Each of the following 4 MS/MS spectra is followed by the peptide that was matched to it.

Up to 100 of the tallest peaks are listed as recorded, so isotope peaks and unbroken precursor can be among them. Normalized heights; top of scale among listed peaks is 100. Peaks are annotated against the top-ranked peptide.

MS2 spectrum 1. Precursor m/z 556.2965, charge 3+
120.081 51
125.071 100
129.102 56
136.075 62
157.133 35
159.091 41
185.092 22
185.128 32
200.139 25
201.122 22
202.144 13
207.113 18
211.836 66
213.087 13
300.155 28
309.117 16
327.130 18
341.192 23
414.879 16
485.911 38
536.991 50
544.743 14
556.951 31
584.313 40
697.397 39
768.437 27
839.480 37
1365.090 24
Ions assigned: 129.10 y1-H2O, 213.09 b2-H2O, 300.16 internal-IDA, 327.13 b3-H2O, 341.19 y3, 584.31 y6, 697.40 y7, 768.44 y8
Peptide matches:
  ETNIDALAAALGSVHGK 90%
Cleavages seen: 4 of 16
From protein: 6-phospho-5-dehydro-2-deoxy-D-gluconate aldolase (iolJ, P42420)
Protein's organism: Bacillus subtilis

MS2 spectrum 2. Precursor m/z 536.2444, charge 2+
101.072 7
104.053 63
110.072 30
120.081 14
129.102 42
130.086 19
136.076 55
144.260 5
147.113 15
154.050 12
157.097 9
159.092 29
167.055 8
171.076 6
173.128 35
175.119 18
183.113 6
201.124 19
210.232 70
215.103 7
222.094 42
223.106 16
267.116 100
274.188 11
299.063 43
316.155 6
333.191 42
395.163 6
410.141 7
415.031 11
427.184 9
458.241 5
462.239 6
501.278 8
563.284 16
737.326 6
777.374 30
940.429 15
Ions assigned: 104.05 imm(M), 129.10 y1-H2O, 130.09 y1-NH3, 136.08 imm(Y), 147.11 y1, 159.09 imm(W), 173.13 internal-VT-CO, 183.11 internal-VT-H2O, 201.12 internal-VT, 215.10 internal-DV, 267.12 a2, 333.19 y2, 410.14 b3, 462.24 y3, 563.28 y4, 777.37 y6, 940.43 y7
Peptide matches:
  MYDVTEWK 99%
Cleavages seen: 7 of 7
From protein: Heptaprenylglyceryl phosphate synthase (pcrB, O34790)
Protein's organism: Bacillus subtilis

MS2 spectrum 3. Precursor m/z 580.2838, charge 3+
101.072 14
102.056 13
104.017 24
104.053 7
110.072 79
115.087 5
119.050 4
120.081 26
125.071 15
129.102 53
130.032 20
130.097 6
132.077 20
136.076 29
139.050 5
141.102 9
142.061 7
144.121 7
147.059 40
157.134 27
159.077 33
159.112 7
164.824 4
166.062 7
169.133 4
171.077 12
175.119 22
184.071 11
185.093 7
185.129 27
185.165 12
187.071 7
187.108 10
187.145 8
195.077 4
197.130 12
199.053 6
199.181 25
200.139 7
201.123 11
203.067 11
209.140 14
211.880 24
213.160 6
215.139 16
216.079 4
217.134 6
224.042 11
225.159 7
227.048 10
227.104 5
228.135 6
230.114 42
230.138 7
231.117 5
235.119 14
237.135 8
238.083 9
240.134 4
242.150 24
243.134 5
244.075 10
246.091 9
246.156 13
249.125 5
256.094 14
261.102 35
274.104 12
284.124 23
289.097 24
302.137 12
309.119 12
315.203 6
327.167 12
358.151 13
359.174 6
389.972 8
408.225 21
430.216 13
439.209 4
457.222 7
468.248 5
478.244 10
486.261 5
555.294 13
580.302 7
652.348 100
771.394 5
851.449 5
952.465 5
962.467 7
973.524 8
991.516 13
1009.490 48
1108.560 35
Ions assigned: 110.07 imm(H), 120.08 imm(F), 129.10 y1-H2O, 136.08 imm(Y), 230.11 internal-TGA, 231.12 internal-TGA isotope, 242.15 internal-GAI, 261.10 a2, 289.10 b2, 358.15 internal-GYH, 359.17 internal-PFGG, 408.23 y4, 439.21 internal-HPFG, 457.22 internal-VGYH, 555.29 y5, 652.35 y6, 952.47 y8, 1009.49 y9, 1108.56 y10
Peptide matches:
  NC[+71.0371]TGAIVGYHPFGGFK 90%
From protein: 1-pyrroline-5-carboxylate dehydrogenase 2 (putC, P94391)
Protein's organism: Bacillus subtilis

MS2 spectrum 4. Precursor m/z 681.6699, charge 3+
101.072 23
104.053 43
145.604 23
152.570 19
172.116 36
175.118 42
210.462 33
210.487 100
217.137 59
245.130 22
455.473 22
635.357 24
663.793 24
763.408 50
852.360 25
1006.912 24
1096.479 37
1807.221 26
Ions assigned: 101.07 imm(Q), 104.05 imm(M), 175.12 y1, 217.14 a2, 245.13 b2, 635.36 y5, 763.41 y6, 1096.48 b10
Peptide matches:
  MLGNVHEAEDIAQEAFIR 90%
Cleavages seen: 5 of 17
From protein: ECF RNA polymerase sigma factor SigW (sigW, Q45585)
Protein's organism: Bacillus subtilis

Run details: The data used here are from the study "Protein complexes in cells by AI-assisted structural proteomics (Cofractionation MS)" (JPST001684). Organism(s): Bacillus subtilis subsp. subtilis str. 168. Proteolysis was carried out with trypsin. The measurements were made on Q Exactive.